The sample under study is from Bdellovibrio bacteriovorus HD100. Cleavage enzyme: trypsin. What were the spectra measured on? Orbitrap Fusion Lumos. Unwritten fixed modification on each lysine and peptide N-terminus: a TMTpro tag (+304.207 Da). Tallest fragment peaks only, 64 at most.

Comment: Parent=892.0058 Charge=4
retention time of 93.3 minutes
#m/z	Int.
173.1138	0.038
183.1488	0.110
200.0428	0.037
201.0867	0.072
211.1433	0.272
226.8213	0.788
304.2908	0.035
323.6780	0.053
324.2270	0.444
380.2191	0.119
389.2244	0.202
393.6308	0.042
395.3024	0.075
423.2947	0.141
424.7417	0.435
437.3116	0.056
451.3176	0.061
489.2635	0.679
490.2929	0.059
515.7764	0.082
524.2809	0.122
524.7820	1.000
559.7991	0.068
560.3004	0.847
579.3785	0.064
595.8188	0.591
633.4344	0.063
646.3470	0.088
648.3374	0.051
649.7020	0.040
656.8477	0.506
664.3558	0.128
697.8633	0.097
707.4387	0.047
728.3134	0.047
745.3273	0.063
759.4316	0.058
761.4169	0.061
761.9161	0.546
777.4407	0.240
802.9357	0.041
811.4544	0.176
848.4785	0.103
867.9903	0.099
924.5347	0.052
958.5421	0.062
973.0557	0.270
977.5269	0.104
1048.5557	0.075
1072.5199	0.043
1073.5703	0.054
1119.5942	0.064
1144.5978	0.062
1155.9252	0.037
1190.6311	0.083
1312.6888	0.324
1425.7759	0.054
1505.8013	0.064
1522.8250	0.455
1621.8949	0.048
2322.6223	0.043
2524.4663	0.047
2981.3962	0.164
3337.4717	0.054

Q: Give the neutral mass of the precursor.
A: The neutral mass is 3563.994 Da, from (m/z − 1.00728) × 4.

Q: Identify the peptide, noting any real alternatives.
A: GGASSIAEAAAFGIIPIIVPLPAADNHQQK
Assignment confidence: almost certain

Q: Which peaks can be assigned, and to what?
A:
m/z 451.3176: y1
m/z 579.3785: y2
m/z 707.4387: y3
m/z 958.5421: y5
m/z 1073.5703: y6
m/z 1144.5978: y7
m/z 1312.6888: y9
m/z 656.8477: y9++
m/z 1425.7759: y10
m/z 1522.8250: y11
m/z 761.9161: y11++
m/z 1621.8949: y12
m/z 811.4544: y12++
m/z 867.9903: y13++
m/z 924.5347: y14++
m/z 973.0557: y15++
m/z 490.2929: b3
m/z 664.3558: b5
m/z 777.4407: b6
m/z 848.4785: b7
m/z 977.5269: b8
m/z 1048.5557: b9
m/z 1119.5942: b10
m/z 1190.6311: b11
m/z 648.3374: y9-NH3++
m/z 1505.8013: y11-NH3
m/z 802.9357: y12-NH3++
m/z 646.3470: b5-H2O
m/z 759.4316: b6-H2O
m/z 324.2270: IIP internal
m/z 423.2947: PIIV internal
m/z 437.3116: IIPI internal
m/z 633.4344: PIIVPL internal

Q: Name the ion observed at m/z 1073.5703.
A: That peak, m/z 1073.5703, is y6: the last 6 residues (DNHQQK), charge 1+.

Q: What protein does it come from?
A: UDP-N-acetylglucosamine--N-acetylmuramyl-(pentapeptide) pyrophosphoryl-undecaprenol N-acetylglucosamine transferase (murG, Q6MIG1), residues 265 to 294.

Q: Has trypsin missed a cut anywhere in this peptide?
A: Zero missed sites.

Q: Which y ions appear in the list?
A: y1, y2, y3, y5, y6, y7, y9, y10, y11, y12, y13, y14 and y15.